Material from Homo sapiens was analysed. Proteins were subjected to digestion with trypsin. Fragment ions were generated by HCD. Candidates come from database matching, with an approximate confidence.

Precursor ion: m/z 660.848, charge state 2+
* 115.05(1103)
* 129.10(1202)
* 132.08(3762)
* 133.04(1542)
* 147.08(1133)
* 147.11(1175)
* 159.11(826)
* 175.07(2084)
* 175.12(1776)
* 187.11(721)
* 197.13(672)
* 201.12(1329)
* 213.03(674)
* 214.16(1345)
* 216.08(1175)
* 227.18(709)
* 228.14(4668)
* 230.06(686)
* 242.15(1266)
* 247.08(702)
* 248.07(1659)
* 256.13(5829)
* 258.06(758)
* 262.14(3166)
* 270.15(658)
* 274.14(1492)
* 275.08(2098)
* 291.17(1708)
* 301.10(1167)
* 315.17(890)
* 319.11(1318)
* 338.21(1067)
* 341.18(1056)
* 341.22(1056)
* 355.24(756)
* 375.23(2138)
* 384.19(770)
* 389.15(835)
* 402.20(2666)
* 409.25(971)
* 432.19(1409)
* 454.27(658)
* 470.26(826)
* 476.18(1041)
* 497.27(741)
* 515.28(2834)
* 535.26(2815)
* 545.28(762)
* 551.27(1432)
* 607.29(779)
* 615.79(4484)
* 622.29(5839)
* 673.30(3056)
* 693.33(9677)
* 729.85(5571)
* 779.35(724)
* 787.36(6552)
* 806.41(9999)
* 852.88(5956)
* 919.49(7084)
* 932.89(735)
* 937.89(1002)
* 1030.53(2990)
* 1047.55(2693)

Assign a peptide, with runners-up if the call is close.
{"SSVQLLASC[+57.0215]IDK": 0.99}

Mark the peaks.
y1-H2O 129.10, Imm-C(cam) 133.04, a2 147.08, y1 147.11, internal SV-CO 159.11, b2 175.07, internal SV 187.11, internal QL-CO 214.16, internal LL 227.18, internal VQ 228.14, internal SC[+57.0215]-H2O 230.06, internal QL 242.15, internal SC[+57.0215] 248.07, b3-H2O 256.13, y2 262.14, b3 274.14, internal ASC[+57.0215]-H2O 301.10, internal SVQ 315.17, internal ASC[+57.0215] 319.11, internal VQL 341.22, internal QLL 355.24, y3 375.23, b4-H2O 384.19, internal C[+57.0215]ID 389.15, b4 402.20, internal LASC[+57.0215] 432.19, internal SC[+57.0215]ID 476.18, b5-H2O 497.27, y4 535.26, y5 622.29, y6 693.33, y7 806.41, y8 919.49, y9-NH3 1030.53, y9 1047.55

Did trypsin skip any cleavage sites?
Count: 0.

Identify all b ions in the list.
b2, b3 and b4.